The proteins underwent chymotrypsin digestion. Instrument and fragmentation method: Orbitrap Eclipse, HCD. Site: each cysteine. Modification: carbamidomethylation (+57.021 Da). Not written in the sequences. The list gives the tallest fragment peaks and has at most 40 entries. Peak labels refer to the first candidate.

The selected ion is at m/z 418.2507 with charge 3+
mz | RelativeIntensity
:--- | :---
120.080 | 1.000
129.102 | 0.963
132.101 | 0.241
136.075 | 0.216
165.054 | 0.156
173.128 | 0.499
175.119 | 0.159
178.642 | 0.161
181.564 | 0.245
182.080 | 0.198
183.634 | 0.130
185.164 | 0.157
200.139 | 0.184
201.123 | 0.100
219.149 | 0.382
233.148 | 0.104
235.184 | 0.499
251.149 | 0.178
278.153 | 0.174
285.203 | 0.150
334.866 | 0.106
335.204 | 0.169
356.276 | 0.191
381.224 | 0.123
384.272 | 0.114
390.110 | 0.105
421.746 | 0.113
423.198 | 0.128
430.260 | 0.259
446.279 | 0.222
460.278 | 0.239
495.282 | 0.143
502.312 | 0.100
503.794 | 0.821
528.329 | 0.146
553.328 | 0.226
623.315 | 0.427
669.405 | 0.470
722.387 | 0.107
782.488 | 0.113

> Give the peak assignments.
132.101  y1 +L
233.148  y2 +T
285.203  b2 +RK
384.272  b3 +V
669.405  b6 +LGD
335.204  b6++
782.488  b7 +I
460.278  b8++ +H
183.634  b3-H2O++
356.276  a3

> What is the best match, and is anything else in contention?
RKVLGDIHTTL
How sure: confident, 99%